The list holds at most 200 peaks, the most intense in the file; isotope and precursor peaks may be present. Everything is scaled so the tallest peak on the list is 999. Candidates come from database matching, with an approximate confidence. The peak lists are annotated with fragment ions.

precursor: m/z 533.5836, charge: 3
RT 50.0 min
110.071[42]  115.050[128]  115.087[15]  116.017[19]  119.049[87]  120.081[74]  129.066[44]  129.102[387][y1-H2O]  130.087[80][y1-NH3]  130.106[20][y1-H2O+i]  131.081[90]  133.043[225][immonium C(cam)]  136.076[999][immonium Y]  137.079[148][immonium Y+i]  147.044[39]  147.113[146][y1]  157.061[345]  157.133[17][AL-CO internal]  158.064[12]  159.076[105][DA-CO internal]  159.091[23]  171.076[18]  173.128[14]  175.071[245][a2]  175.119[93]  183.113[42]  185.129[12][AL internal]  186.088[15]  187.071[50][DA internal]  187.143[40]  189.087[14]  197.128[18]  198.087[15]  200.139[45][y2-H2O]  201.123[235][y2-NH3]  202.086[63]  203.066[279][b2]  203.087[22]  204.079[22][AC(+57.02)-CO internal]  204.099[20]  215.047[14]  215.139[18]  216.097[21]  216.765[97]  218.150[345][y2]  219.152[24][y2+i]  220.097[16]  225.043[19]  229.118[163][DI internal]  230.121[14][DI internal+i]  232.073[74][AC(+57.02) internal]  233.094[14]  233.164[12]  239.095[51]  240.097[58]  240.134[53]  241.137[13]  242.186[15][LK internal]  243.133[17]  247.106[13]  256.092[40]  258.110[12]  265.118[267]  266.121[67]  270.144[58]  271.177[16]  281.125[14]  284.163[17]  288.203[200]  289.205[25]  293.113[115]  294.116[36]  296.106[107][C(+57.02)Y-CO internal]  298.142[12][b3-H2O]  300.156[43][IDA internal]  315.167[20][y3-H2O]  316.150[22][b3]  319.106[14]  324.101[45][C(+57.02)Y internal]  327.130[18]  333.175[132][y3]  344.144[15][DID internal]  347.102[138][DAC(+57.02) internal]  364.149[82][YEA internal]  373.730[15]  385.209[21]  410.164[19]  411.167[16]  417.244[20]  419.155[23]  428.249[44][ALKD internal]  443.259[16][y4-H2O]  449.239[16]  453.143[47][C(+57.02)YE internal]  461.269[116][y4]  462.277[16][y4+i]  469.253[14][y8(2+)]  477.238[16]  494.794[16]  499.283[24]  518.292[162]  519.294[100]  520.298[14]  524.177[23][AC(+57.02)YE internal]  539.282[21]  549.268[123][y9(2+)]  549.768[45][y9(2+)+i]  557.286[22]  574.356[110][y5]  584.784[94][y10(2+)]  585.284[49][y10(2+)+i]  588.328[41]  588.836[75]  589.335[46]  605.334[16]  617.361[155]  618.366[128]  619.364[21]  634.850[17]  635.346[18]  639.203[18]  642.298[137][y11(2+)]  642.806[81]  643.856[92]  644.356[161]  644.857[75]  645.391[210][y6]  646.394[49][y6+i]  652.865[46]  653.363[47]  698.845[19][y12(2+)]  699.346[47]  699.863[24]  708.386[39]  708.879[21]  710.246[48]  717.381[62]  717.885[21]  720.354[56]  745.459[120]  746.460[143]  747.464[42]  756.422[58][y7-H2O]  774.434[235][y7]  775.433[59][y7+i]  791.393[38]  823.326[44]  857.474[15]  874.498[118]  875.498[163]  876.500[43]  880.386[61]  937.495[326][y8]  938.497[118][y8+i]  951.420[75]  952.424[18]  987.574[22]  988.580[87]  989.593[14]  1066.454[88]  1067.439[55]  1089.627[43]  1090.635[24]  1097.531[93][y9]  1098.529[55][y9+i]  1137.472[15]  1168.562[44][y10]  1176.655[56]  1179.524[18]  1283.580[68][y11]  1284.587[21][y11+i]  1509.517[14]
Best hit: SDIDAC(+57.02)YEALKDAK
Confidence in the match: near certain, 99%
Also possible: none found
Modifications: carbamidomethylation on C6 | Elemental formula: C67H107N17O26S | Calculated monoisotopic mass: 1597.7294 Da | Explained intensity: 53% | Cleavages seen: 12 of 13 | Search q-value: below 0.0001 | Source protein: 2-isopropylmalate synthase (leuA, A0AAX1K392) | Location: 78-91 | Organism: Streptococcus mutans | Precursor neutral mass: 1597.729 Da | Order taken from the database: S1-D2
Further peaks fit a co-eluting peptide: YEQSTLEKVTELR [z=3] - y1 175.119, y2 288.203, b2 293.113, y3 417.244, y4 518.292, y5 617.361, y6 745.459, y7 874.498

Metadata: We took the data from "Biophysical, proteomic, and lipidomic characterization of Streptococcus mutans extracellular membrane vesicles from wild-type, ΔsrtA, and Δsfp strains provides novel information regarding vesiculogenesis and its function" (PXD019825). Organism(s): Streptococcus mutans serotype C. Conditions of this sample: material: cytoplasmic membrane; medium: Terleckyj defined medium; genotype: srtA deletion. The sample was digested using trypsin. Note that the instrument was Q Exactive HF.